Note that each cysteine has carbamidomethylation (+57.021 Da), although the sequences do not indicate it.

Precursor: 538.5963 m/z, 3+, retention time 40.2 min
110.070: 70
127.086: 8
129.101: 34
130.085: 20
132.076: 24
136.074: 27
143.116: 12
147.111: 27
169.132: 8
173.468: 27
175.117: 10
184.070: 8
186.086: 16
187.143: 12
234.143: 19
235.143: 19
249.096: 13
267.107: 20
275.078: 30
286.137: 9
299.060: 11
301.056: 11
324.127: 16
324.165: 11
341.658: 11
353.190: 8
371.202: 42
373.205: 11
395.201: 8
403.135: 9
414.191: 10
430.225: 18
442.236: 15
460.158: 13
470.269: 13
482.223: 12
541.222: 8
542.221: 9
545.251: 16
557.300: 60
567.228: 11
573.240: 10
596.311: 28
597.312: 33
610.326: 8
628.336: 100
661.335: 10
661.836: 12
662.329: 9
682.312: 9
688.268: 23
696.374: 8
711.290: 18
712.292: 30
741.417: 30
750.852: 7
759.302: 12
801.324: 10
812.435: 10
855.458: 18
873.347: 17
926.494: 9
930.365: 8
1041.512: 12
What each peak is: y1 (147.11) | y2 (234.14) | y3 (371.20) | y4 (470.27) | y5 (557.30) | y6 (628.34) | y7 (741.42) | y8 (855.46) | y9 (926.49) | y10 (1041.51) | b2 (275.08) | b3 (403.14) | b4 (460.16) | b5 (573.24) | b6 (688.27) | b7 (759.30) | b8 (873.35) | y1-18 (129.10) | y1-17 (130.09) | y3-18 (353.19) | y6-18 (610.33) | y12-18^2+ (597.31) | y13-18^2+ (661.34) | y13-17^2+ (661.84) | internal QG (186.09) | internal GLD (286.14) | internal SVH (324.17) | internal ASVH (395.20) | internal QGLD (414.19) | H immonium (110.07)
Proposed peptides:
1. NCQGLDANLASVHSK, 99%
PTMs: only the fixed ones; Chemical formula: C65H108N22O24S; Error: +2.7 ppm; Protein match: C-type mannose receptor 2 (H4Q32_007697, A0ABQ8MGW1); Protein positions: 209-223; Protein's organism: Labeo rohita; Neutral mass: 1612.767 Da; Order not fixed by the main ion series: N1-C2

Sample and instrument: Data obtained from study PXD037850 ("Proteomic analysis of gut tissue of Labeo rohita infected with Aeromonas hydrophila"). Sample species: Labeo rohita. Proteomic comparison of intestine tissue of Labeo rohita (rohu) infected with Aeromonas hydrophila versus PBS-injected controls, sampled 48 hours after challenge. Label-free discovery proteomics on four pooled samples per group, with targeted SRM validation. Conditions of this sample: material: intestine tissue; treatment: vehicle (PBS injection); time: 48 hours post infection. The proteins had been digested by trypsin. Instrument: Orbitrap Fusion (fragmentation by HCD).